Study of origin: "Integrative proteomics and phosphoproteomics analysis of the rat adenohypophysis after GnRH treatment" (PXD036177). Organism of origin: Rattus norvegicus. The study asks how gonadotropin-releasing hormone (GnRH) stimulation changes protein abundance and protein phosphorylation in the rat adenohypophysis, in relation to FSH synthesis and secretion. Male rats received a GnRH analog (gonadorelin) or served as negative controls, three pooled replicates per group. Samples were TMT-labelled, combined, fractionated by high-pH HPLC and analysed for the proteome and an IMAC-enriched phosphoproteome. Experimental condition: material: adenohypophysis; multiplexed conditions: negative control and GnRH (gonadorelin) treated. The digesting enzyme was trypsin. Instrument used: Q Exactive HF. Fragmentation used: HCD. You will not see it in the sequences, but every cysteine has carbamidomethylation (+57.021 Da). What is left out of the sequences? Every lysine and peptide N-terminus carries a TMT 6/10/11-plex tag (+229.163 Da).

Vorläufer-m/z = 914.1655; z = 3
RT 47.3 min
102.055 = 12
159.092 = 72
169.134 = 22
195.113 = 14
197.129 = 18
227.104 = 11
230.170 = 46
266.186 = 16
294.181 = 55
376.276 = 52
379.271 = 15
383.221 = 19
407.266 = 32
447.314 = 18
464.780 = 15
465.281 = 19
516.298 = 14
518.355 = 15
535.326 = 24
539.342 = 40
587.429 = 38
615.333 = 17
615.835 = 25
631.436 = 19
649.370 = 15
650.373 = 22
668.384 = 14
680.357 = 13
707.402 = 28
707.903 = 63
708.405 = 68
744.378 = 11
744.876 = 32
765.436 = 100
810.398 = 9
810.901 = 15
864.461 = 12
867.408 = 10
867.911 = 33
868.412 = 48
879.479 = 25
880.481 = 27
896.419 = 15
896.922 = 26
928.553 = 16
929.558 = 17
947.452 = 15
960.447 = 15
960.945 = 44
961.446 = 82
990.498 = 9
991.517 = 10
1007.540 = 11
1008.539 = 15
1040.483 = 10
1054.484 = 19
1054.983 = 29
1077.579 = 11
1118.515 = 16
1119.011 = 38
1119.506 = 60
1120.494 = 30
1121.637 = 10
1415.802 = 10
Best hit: VFSSEQGLGESSSALSQSVIAAK
Conf.: 0.90
Formula: C113[13C]8H200N28[15N]2O41
Monoisotopic mass: 2739.4696 Da
Mass error: +1.8 ppm
Intensity explained: 13%
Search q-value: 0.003
Observed mass: 2739.475 Da
Stretches of unproven order: V1-S4, E5-L8, G9-V19
Fragment annotation: E immonium 102.06, tag ion 230.17, y1 376.28, y2 447.31, y3 518.36, y4 631.44, b4 650.37, y16-NH3++ 880.48, b8 1077.58
Likely also present: KPEDWDEEMDGEWEPPVIQNPEYK, charge 4, m/z 912.70; its peaks: y2 539.34, y3 668.38, y4 765.44, y5 879.48, b4 928.55, y6 1007.54